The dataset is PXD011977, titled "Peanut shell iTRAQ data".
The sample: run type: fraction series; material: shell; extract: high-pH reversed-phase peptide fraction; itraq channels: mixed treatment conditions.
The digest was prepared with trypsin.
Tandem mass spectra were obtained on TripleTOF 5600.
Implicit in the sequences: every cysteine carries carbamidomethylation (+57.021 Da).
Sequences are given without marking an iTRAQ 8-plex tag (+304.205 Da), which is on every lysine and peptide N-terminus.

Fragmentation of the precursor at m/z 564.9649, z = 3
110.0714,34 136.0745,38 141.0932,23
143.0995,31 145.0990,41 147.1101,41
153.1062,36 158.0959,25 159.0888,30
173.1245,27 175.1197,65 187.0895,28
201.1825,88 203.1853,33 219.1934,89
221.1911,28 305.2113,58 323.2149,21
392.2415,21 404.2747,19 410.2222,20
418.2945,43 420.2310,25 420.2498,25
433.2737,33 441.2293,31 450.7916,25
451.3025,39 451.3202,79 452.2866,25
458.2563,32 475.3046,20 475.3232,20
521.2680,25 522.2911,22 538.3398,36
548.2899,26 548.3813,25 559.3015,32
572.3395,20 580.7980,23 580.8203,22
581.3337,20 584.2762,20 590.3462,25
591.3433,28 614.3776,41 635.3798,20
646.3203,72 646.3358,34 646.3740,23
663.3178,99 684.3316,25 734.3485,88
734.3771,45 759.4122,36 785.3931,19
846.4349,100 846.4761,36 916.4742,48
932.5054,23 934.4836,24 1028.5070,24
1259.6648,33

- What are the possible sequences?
  QDDALSLSTPWR (prob. 99%)

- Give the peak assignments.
  imm. W (159.0888), y1 (175.1197), intact tag (305.2113), b1 (433.2737), y3-NH3 (441.2293), y3 (458.2563), b2 (548.2899), y4 (559.3015), y5 (646.3358), b3 (663.3178), b4 (734.3485), y6 (759.4122), y7 (846.4349), b6-H2O (916.4742), b6 (934.4836)

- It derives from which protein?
  Conserved oligomeric Golgi complex subunit 1 (Ahy_A09g042628, A0A445BGF8), residues 731 to 742; number of other genes with the same peptide: 1.

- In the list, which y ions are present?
  y1, y3, y4, y5, y6 and y7.

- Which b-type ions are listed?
  b1, b2, b3, b4 and b6.

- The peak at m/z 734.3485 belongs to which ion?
  At m/z 734.3485 the ion is b4, which denotes the first 4 residues (QDDA), charge 1+.